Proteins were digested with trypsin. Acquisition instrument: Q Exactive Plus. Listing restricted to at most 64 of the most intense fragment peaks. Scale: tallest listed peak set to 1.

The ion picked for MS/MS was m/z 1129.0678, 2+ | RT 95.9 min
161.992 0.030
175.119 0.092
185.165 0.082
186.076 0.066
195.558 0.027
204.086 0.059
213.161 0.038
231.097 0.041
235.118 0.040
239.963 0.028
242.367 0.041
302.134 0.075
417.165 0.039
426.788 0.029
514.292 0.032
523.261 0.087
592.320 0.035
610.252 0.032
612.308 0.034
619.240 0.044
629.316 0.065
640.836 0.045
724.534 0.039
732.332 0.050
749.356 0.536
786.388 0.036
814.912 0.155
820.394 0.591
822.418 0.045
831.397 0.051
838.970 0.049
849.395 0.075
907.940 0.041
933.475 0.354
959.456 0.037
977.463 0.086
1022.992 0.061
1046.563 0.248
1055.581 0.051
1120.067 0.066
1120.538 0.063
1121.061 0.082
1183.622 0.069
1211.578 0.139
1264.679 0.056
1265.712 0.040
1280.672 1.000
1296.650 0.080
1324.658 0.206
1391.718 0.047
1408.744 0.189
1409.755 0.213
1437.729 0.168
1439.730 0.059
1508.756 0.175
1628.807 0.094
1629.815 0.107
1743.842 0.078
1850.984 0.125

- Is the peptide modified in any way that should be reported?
  No, none.

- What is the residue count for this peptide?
  Peptide length = 20 residues.

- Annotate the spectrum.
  [(175.119, "y1"), (523.261, "y4"), (749.356, "y6"), (820.394, "y7"), (933.475, "y8"), (1046.563, "y9"), (1183.622, "y10"), (592.320, "y10²⁺"), (1280.672, "y11"), (640.836, "y11²⁺"), (1408.744, "y12"), (786.388, "y13²⁺"), (1628.807, "y14"), (814.912, "y14²⁺"), (1743.842, "y15"), (907.940, "y16²⁺"), (1022.992, "y18²⁺"), (213.161, "b2"), (514.292, "b5"), (629.316, "b6"), (849.395, "b8"), (977.463, "b9"), (1211.578, "b11"), (1324.658, "b12"), (1437.729, "b13"), (1508.756, "b14"), (732.332, "y6-NH3"), (1391.718, "y12-NH3"), (831.397, "b8-H2O"), (959.456, "b9-H2O"), (185.165, "a2"), (1296.650, "a12"), (1120.067, "parent-H2O²⁺"), (1120.538, "parent-NH3²⁺"), (231.097, "internal-TE"), (235.118, "internal-PH"), (302.134, "internal-TEA"), (1409.755, "y12 iso1"), (1629.815, "y14 iso1")]

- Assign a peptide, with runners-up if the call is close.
  LVTEADGYQPHLIAPEQGYR (firm)